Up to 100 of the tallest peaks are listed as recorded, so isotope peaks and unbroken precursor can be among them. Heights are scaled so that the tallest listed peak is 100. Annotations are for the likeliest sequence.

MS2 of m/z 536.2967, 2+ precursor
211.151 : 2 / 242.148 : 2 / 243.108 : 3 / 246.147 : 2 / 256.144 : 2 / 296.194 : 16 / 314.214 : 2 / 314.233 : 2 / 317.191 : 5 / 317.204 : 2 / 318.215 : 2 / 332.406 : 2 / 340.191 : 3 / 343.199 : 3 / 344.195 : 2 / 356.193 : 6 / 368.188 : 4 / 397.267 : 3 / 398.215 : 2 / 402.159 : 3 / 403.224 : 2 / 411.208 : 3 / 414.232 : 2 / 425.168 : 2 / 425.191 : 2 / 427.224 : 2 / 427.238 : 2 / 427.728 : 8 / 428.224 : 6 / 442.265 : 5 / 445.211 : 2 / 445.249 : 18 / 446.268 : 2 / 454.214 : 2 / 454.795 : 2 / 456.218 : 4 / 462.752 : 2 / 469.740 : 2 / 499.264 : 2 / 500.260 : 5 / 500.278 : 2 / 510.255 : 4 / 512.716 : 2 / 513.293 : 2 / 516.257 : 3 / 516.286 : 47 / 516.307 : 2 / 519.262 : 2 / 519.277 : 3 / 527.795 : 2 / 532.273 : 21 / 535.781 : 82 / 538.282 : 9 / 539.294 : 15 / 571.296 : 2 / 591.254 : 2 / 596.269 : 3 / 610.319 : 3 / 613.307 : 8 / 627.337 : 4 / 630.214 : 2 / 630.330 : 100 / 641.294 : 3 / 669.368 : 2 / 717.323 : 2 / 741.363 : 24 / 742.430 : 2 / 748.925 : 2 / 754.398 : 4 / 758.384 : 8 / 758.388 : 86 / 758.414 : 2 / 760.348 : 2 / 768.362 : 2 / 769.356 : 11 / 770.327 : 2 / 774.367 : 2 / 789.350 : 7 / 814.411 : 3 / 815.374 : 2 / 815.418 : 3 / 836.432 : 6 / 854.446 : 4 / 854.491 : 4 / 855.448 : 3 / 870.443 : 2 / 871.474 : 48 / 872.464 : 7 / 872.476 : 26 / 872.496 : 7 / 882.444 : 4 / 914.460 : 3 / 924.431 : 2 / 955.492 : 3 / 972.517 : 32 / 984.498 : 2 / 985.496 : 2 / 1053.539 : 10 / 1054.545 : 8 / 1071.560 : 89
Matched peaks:
317.191  y3
445.249  y4
516.286  y5
630.330  y6
758.388  y7
871.474  y8
972.517  y9
442.265  b4
627.337  b6
427.238  y4-H2O
428.224  y4-NH3
499.264  y5-NH3
613.307  y6-NH3
741.363  y7-NH3
854.446  y8-NH3
427.728  y8-NH3++
955.492  y9-NH3
296.194  b3-H2O
610.319  b6-NH3
242.148  int LQ
243.108  int QN
343.199  int TLQ
356.193  int LQN
855.448  y8-NH3 isotope
872.476  y8 isotope
Top candidate: VTLQNAQAAR [near certain]
Elemental formula: C44H78N16O15; Explained intensity: 52%; Taxon: Caulobacter vibrioides; Observed mass: 1070.579 Da; Cleavage: one end was not made by the enzyme

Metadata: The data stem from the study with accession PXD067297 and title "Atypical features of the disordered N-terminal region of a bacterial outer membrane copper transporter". The sample material stems from Caulobacter vibrioides NA1000. Recorded for this sample: strain: NA1000; medium: PYE. Digested with trypsin. Spectrometer: timsTOF Pro.